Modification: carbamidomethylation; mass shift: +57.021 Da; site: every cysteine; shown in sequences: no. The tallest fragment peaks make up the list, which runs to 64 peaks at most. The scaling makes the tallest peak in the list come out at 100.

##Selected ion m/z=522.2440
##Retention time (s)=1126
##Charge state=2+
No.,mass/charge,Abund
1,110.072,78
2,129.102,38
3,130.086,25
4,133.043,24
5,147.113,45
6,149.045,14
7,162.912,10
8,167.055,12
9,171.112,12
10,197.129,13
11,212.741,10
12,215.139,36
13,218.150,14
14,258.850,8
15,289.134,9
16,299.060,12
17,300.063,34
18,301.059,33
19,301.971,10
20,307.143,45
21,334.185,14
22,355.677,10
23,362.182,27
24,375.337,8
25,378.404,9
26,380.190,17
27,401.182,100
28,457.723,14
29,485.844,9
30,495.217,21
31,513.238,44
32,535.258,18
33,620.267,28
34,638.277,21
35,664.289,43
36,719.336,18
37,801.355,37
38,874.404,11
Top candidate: ELHEQ[Deamidated]VCK
Conf.: 0.99
Mods: deamidation on Q5
Error: -1.8 ppm
Share of listed intensity explained: 69%
Bond coverage: 7 of 7
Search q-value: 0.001
Precursor neutral mass: 1042.473 Da
Peaks accounted for:
- 147.113: y1
- 307.143: y2
- 535.258: y4
- 801.355: y6
- 401.182: y6(2+)
- 457.723: y7(2+)
- 380.190: b3
- 638.277: b5
- 129.102: y1-H2O
- 130.086: y1-NH3
- 289.134: y2-H2O
- 362.182: b3-H2O
- 620.267: b5-H2O
- 719.336: b6-H2O
- 215.139: a2
- 513.238: precursor-H2O(2+)
- 495.217: int HEQ[Deamidated]V
- 110.072: immonium H
- 133.043: immonium C(cam)

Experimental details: The peptides result from digestion with trypsin.